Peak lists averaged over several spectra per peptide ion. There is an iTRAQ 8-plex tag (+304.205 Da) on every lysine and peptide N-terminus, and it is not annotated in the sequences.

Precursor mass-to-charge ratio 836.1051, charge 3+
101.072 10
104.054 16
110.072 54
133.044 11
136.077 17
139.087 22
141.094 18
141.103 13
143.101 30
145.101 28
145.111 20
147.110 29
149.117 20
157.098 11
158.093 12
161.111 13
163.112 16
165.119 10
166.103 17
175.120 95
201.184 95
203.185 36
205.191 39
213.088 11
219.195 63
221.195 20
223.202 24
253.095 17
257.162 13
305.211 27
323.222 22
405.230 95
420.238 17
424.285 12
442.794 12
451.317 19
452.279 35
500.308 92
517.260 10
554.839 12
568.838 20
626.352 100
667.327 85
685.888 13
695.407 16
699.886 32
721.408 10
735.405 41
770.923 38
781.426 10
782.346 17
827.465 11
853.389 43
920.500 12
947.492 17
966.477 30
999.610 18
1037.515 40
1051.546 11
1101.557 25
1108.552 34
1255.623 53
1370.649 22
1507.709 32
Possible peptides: {"FKDHDFAAIADFDMVR": "confident, 99%"}
PTMs: only the fixed ones
Monoisotopic mass: 2505.2936 Da
Intensity explained: 60%
Cleavages seen: 13 of 15
Taxon: Escherichia coli
Assignments:
104.054: immonium M
110.072: immonium H
158.093: y1-NH3
175.120: y1
253.095: int. DH
257.162: y2-NH3
305.211: cleaved tag
405.230: y3
424.285: a1
442.794: b2++
452.279: b1
500.308: b3++
568.838: b4++
626.352: b5++
667.327: y5
699.886: b6++
735.405: b7++
770.923: b8++
782.346: y6
827.465: b9++
853.389: y7
920.500: b11++
966.477: y8
999.610: b3
1037.515: y9
1051.546: b13++
1108.552: y10
1255.623: y11
1370.649: y12
1507.709: y13

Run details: Organism(s): Escherichia coli. Fragmentation: HCD.